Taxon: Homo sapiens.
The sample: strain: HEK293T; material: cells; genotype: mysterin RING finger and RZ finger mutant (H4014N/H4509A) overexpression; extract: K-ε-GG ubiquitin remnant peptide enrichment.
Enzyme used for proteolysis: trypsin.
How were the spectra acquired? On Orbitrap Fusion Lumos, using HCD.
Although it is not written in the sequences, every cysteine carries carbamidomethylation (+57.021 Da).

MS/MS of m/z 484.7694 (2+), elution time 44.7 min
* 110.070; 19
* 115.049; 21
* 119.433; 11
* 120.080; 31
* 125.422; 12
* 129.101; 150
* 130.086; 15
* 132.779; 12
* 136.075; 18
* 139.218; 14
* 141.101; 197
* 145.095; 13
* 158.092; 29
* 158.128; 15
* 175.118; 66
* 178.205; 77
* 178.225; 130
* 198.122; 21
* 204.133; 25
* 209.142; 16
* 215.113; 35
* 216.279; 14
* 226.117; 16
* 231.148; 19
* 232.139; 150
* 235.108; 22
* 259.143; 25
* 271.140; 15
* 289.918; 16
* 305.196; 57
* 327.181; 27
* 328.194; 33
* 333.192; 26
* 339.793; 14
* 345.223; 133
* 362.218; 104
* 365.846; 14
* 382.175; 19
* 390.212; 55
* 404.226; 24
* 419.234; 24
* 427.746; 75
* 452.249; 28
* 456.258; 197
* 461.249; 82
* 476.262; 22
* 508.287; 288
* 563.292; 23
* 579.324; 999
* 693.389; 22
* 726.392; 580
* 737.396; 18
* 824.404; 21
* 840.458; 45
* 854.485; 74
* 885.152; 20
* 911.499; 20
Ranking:
1) K(gg)FAYLGR [99%]
Theoretical neutral mass: 967.5239 Da; Intensity explained: 63%; Backbone bonds with an ion: 6 of 6; From protein: Large ribosomal subunit protein uL13 (RPL13A, P40429); Location: 134-140; Neutral mass: 967.524 Da
Assigned peaks: y1 175.118 | y2 232.139 | y3 345.223 | y4 508.287 | y5 579.324 | y6 726.392 | b2 390.212 | b3 461.249 | b5 737.396 | y1-NH3 158.092 | y2-NH3 215.113 | y3-NH3 328.194 | a2 362.218 | int AY 235.108 | int FAY 382.175 | F immonium 120.080 | Y immonium 136.075